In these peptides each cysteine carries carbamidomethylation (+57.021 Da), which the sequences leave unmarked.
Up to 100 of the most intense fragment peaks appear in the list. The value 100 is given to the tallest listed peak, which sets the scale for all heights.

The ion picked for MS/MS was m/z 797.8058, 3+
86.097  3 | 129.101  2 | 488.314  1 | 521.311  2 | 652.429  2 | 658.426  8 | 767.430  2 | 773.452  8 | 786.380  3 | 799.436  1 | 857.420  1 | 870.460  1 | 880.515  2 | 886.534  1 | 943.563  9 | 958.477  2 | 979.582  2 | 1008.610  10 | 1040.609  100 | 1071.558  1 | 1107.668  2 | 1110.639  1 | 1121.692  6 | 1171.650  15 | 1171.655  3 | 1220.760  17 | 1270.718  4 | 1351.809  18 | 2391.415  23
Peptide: IKPTVILQDLVMPGLDGLTLVR, probability 0.90
Precursor mass error: -0.6 ppm | Cleavages seen: 9 of 21 | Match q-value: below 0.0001 | Order taken from the database: I1-D9, G17-L18, T19-R22
Annotation: 488.31 [y(4)] | 658.43 [y(6)] | 773.45 [y(7)] | 886.53 [y(8)] | 943.56 [y(9)] | 1040.61 [y(10)] | 1171.65 [y(11)] | 1270.72 [y(12)] | 1008.61 [b(9)] | 1121.69 [b(10)] | 1220.76 [b(11)] | 1351.81 [b(12)] | 2391.42 [prec] | 86.10 [imm(L/I)]

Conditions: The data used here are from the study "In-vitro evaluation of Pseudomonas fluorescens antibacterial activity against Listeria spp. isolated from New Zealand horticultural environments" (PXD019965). The analysed material came from Pseudomonas fluorescens. The sample: material: cells; medium: BHI broth; time: 24 h growth; extract: whole-cell lysate, tryptic digest. The protease used was trypsin. Spectra from TripleTOF 6600.